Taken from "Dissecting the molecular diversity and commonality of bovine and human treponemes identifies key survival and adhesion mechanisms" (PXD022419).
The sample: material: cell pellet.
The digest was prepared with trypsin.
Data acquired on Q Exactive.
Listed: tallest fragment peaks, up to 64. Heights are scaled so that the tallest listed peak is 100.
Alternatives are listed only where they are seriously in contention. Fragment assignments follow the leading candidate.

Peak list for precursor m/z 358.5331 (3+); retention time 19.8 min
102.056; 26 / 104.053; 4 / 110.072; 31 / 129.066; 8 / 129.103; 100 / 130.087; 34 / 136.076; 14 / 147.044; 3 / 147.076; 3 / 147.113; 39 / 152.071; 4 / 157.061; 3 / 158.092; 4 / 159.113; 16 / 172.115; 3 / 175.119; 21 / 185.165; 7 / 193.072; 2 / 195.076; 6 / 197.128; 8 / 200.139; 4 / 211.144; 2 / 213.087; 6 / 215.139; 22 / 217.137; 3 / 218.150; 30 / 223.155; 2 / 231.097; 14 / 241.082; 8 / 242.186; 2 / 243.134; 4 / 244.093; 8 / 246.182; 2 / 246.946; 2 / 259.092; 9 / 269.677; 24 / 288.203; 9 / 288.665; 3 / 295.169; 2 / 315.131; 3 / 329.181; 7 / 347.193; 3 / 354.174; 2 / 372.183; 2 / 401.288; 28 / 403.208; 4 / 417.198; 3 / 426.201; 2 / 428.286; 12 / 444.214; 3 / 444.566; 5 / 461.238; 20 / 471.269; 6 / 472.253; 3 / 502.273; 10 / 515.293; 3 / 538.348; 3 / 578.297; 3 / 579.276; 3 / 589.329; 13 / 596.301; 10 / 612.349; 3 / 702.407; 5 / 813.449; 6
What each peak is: 147.113 y1, 218.150 y2, 347.193 y3, 461.238 y4, 589.329 y5, 295.169 y5^2, 243.134 b2, 129.103 y1-H2O, 130.087 y1-NH3, 200.139 y2-H2O, 329.181 y3-H2O, 444.214 y4-NH3, 813.449 y7-H2O, 215.139 a2, 315.131 int NEA, 102.056 Imm-E
Call: LEELKNEAK
Confidence in the match: 99%
Alternatives: n/a
Molecular formula: C46H80N12O17; Mass error: +1.0 ppm; Share of listed intensity explained: 48%; Protein match: Oxidoreductase, short chain dehydrogenase/reductase family protein (FUT82_04375, A0A0B7GW07); Position in protein: 42-50; Measured neutral mass: 1072.577 Da